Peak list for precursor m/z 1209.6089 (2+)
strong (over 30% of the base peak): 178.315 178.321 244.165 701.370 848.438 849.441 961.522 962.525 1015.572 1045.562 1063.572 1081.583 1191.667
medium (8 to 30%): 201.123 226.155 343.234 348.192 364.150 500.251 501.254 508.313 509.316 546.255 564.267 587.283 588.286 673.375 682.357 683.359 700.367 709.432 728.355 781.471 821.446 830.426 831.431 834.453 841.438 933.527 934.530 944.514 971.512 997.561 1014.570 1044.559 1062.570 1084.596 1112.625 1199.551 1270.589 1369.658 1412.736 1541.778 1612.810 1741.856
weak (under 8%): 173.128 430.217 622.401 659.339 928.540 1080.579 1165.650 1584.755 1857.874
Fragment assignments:
m/z 173.128: a2+
m/z 201.123: b2+
m/z 226.155: y2-H2O+
m/z 244.165: y2+
m/z 343.234: y3+
m/z 348.192: b3+
m/z 364.150: int FTD
m/z 546.255: b5-H2O+
m/z 564.267: b5+
m/z 659.339: b6-H2O+
m/z 834.453: y8+
m/z 971.512: y9+
m/z 1084.596: y10+
m/z 1412.736: y13+
m/z 1541.778: y14+
m/z 1584.755: b14+
m/z 1612.810: y15+
m/z 1741.856: y16+
m/z 1857.874: b17+
First choice: SLFTDLEAENDVLHCVAFAVPK
Confidence in the match: confident
Close rivals: nothing close
Modified residues: none; Formula: C109H168N26O34S; Monoisotopic mass: 2417.1937 Da; Precursor mass error: +3.9 ppm; Bonds covered: 13 of 21; Observed mass: 2417.203 Da; Order taken from the database: S1-L2, T4-D5, N10-V12, C15-A17, F18-A19, P21-K22

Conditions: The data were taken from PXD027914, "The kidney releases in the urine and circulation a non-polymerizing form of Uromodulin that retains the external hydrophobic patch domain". Derived from Homo sapiens. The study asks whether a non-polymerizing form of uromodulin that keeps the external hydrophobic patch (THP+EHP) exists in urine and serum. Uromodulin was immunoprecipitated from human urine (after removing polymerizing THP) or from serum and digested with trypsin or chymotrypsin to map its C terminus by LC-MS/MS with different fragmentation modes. Recorded for this sample: method: Orbitrap Fusion Lumos, trypsin digest, EThcD. The proteins underwent trypsin digestion. Fragmentation was carried out by HCD.